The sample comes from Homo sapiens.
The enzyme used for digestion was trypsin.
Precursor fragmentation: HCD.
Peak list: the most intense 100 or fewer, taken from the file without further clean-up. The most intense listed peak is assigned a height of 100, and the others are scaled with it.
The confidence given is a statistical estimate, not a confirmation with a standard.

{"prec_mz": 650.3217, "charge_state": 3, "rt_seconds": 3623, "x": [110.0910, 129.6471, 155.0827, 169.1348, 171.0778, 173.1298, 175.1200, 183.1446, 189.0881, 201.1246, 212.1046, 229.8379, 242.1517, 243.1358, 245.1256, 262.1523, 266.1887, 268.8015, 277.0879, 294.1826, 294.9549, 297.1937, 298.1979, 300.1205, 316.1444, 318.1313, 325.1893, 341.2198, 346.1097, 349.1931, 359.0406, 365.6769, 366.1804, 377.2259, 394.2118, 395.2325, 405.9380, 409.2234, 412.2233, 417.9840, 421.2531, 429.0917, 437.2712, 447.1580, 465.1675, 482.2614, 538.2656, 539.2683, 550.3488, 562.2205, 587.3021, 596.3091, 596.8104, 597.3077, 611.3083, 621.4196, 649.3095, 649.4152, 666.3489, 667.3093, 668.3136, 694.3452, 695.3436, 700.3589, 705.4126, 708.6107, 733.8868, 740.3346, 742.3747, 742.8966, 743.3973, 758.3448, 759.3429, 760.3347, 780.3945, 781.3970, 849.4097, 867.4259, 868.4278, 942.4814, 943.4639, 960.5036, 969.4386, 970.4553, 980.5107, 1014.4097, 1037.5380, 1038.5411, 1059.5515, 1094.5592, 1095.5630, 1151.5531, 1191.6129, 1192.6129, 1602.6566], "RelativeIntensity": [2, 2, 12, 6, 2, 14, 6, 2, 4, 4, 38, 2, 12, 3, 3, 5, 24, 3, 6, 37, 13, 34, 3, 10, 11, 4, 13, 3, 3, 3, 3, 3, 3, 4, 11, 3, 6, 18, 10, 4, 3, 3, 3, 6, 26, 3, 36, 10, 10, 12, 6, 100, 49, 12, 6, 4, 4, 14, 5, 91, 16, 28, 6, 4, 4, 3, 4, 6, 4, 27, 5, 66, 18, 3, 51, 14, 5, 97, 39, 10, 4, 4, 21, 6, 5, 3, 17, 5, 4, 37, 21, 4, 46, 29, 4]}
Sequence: TSEM[Oxidation]PPVPGGLSLEEFSR 0.99
Chemical formula: C84H133N21O30S
Theoretical neutral mass: 1947.9248 Da
Mass error: +9.5 ppm
Bonds covered: 15 of 17
Species: Homo sapiens
Observed mass: 1947.943 Da
Fragment ions: 155.08 -> internal PG, 171.08 -> b2-H2O, 173.13 -> internal LS-CO, 175.12 -> y1, 189.09 -> b2, 201.12 -> internal LS, 212.10 -> internal PGG, 243.14 -> internal LE, 245.13 -> y2-NH3, 262.15 -> y2, 277.09 -> internal EM[Oxidation], 294.18 -> internal PPV, 300.12 -> b3-H2O, 318.13 -> b3, 325.19 -> internal PGGL, 409.22 -> y3, 412.22 -> internal PGGLS, 447.16 -> b4-H2O, 465.17 -> b4, 538.27 -> y4, 539.27 -> y4 iso1, 562.22 -> b5, 587.30 -> y11-H2O++, 596.31 -> y11++, 596.81 -> y11++ iso1, 597.31 -> y11++ iso2, 667.31 -> y5, 668.31 -> y5 iso1, 694.35 -> b7-CH4SO, 695.34 -> b7-CH4SO iso1, 733.89 -> y14-H2O++, 740.33 -> b7-H2O, 742.90 -> y14++, 743.40 -> y14++ iso1, 758.34 -> b7, 759.34 -> b7 iso1, 780.39 -> y6, 781.40 -> y6 iso1, 849.41 -> y7-H2O, 867.43 -> y7, 868.43 -> y7 iso1, 969.44 -> b10, 980.51 -> y8, 1037.54 -> y9, 1038.54 -> y9 iso1, 1094.56 -> y10, 1095.56 -> y10 iso1, 1151.55 -> b12-H2O, 1191.61 -> y11, 1192.61 -> y11 iso1